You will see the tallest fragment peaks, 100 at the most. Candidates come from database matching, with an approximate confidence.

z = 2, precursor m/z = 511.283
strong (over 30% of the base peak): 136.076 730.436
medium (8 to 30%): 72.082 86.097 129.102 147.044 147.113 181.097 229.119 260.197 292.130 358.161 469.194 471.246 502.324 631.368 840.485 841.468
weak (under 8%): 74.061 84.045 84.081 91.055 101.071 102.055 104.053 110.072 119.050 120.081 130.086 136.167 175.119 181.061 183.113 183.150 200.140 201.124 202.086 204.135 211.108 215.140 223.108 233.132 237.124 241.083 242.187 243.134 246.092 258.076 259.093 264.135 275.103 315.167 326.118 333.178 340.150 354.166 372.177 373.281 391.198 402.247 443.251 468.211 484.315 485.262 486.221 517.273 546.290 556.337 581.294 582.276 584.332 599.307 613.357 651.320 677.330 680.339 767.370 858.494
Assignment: YQVEELLK
Probability correct: 0.99
PTMs: none | Theoretical neutral mass: 1020.5492 Da | Explained intensity: 75% | Bond coverage: 7 of 7 | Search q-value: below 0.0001 | Source protein: 1-phosphofructokinase (fruK, A0A0B7GSE7) | Measured neutral mass: 1020.551 Da | Residues whose order the peaks leave open: none
Ion assignments: 72.082 is imm. V, 84.045 is imm. E-H2O, 84.081 is imm. K-NH3, 86.097 is imm. L/I, 101.071 is imm. Q, 102.055 is imm. E, 129.102 is y1-H2O+, 130.086 is y1-NH3+, 136.076 is imm. Y, 147.113 is y1+, 201.124 is internal VE-CO, 211.108 is internal VE-H2O, 215.140 is internal EL-CO, 229.119 is internal VE, 241.083 is internal EE-H2O, 242.187 is y2-H2O+, 243.134 is internal EL, 259.093 is internal EE, 260.197 is y2+, 264.135 is a2+, 275.103 is b2-NH3+, 292.130 is b2+, 340.150 is internal VEE-H2O, 354.166 is internal EEL-H2O, 358.161 is internal VEE, 372.177 is internal EEL, 373.281 is y3+, 391.198 is b3+, 471.246 is internal VEEL, 484.315 is y4-H2O+, 485.262 is internal EELL, 486.221 is internal QVEE, 502.324 is y4+, 613.357 is y5-H2O+, 631.368 is y5+, 730.436 is y6+, 840.485 is y7-H2O+, 841.468 is y7-NH3+, 858.494 is y7+

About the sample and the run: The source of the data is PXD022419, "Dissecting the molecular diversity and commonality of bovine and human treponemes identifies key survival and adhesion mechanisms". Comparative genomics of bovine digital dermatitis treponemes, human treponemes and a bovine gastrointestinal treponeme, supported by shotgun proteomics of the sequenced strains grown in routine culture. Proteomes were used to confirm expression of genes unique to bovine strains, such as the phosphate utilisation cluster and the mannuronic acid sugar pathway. enzyme=trypsin. Instrument: Q Exactive.